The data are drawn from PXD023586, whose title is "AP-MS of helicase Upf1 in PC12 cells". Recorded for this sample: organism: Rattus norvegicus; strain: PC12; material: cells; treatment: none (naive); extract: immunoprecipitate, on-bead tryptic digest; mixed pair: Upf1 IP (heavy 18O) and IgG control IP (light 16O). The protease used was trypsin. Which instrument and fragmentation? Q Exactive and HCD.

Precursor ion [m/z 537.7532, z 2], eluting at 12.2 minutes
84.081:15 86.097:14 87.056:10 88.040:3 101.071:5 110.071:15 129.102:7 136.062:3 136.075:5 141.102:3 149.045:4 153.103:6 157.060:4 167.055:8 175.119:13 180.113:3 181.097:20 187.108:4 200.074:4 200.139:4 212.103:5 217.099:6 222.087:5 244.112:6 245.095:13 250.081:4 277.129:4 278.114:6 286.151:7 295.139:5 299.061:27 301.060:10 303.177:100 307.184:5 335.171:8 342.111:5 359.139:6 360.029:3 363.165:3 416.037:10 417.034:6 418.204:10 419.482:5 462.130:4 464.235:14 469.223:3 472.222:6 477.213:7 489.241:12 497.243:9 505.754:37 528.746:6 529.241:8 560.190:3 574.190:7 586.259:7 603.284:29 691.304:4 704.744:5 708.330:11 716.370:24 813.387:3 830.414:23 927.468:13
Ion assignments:
- immonium L/I, 86.097
- immonium N, 87.056
- immonium D, 88.040
- immonium Q, 101.071
- y1, 175.119
- b2-CH4SO, 181.097
- int. PN, 212.103
- a2, 217.099
- b2, 245.095
- y2-NH3, 286.151
- b3-CH4SO, 295.139
- y2, 303.177
- b3-NH3, 342.111
- b3, 359.139
- y3, 418.204
- y8²⁺, 464.235
- b4, 472.222
- y4, 489.241
- precursor-CH4SO²⁺, 505.754
- precursor-H2O²⁺, 528.746
- precursor-NH3²⁺, 529.241
- b5, 586.259
- y5, 603.284
- b7-CH4SO, 708.330
- y6, 716.370
- y7-NH3, 813.387
- y7, 830.414
- y8, 927.468
Putative IDs:
1) M(ox)PNLNADQR, probability 0.99
Mods: oxidation on M1
Theoretical neutral mass: 1073.4924 Da
Share of listed intensity explained: 64%
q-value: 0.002
Neutral mass: 1073.492 Da